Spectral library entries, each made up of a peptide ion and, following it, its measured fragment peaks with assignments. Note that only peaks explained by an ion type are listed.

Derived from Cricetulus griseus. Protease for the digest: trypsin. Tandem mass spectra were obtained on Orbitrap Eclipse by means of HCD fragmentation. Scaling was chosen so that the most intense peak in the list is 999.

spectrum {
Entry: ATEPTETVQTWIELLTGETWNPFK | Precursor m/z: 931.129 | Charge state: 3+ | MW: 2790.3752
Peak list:
	243.133 ... 224 int IE
	284.125 ... 224 b_3-H2O+
	294.181 ... 158 y_2+
	391.234 ... 583 y_3+
	505.272 ... 282 y_4+
	656.327 ... 151 int PTETVQ
	691.352 ... 159 y_5+
	792.396 ... 272 y_6+
	829.397 ... 172 b_8+
	921.460 ... 160 y_7+
	957.450 ... 227 b_9+
	978.469 ... 999 y_8+
	1058.503 ... 315 b_10+
	1079.506 ... 999 y_9+
	1175.561 ... 192 y_10-NH3+
	1192.586 ... 411 y_10+
	1244.562 ... 217 b_11+
	1486.731 ... 200 b_13+
}
Conf.: secure, 99%